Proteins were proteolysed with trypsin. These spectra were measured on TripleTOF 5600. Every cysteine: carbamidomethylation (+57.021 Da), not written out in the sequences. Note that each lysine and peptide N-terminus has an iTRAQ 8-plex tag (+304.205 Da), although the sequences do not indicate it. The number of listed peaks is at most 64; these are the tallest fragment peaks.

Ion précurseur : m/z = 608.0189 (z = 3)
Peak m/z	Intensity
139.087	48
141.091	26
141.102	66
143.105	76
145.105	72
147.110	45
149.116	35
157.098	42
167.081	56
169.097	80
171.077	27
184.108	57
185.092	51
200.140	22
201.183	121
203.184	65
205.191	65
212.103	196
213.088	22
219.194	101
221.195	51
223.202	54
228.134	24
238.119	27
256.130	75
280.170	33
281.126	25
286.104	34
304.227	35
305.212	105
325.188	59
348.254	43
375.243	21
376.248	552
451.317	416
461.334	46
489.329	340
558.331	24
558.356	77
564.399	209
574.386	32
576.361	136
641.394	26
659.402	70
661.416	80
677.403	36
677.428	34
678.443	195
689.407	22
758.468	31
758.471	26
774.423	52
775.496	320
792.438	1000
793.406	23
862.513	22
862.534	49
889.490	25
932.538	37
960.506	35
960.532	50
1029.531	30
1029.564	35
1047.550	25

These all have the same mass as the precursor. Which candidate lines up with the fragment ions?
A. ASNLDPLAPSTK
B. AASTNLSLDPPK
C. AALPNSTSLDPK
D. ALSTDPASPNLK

Answer: D
b and y ions matched to peaks: 2 for A, 2 for B, 2 for C and 13 for D.

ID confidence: firm, 99%
Explained peaks: 141.102: PA-28 internal; 157.098: SP-28 internal; 167.081: SP-18 internal; 169.097: PA internal; 184.108: PN-28 internal; 185.092: SP internal; 200.140: NL-28 internal; 212.103: PN internal; 213.088: DP internal; 228.134: NL internal; 238.119: PAS-18 internal; 256.130: PAS internal; 305.212: cleaved tag; 325.188: PNL internal; 348.254: a1; 376.248: b1; 451.317: y1; 461.334: a2; 489.329: b2; 558.356: b3-18; 564.399: y2; 576.361: b3; 659.402: b4-18; 661.416: y3-17; 677.403: b4; 678.443: y3; 758.471: y4-17; 774.423: b5-18; 775.496: y4; 792.438: b5; 862.534: y5; 889.490: b6; 960.532: b7; 1047.550: b8